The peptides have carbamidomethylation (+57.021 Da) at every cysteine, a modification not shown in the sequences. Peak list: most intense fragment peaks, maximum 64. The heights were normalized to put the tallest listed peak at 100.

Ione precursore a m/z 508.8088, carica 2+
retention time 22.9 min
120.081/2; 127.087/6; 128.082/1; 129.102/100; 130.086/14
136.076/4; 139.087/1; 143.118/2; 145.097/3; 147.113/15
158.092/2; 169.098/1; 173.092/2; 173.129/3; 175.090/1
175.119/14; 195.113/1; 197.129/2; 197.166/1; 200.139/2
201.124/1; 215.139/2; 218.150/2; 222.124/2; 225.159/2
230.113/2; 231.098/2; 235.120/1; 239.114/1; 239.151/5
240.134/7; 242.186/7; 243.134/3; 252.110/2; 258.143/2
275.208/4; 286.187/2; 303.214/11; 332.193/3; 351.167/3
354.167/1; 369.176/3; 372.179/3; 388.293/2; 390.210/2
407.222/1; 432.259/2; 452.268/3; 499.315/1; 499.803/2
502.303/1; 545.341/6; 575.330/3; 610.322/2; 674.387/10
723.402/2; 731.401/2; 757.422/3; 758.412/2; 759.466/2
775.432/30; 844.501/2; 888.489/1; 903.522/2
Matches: {"LKTELEKR": 0.99}
Modifications: none | Formula: C44H81N13O14 | Precursor error: +0.4 ppm | Explained intensity: 30% | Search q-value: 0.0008
Explained peaks:
158.092,y1-NH3
175.119,y1
225.159,b2-NH3
242.186,b2
286.187,y2-NH3
303.214,y2
354.167,ELE-H2O internal
372.179,ELE internal
432.259,y3
452.268,y7^2
499.803,prec-H2O^2
545.341,y4
674.387,y5
757.422,y6-H2O
758.412,y6-NH3
775.432,y6
903.522,y7

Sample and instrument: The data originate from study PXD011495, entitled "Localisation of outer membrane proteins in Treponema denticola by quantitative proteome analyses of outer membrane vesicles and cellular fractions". The sample is from Treponema denticola ATCC 35405. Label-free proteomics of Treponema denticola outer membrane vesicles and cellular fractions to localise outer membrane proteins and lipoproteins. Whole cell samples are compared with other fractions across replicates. Recorded for this sample: strain: ATCC 35405. Enzyme used for proteolysis: trypsin. Spectrometer: Q Exactive.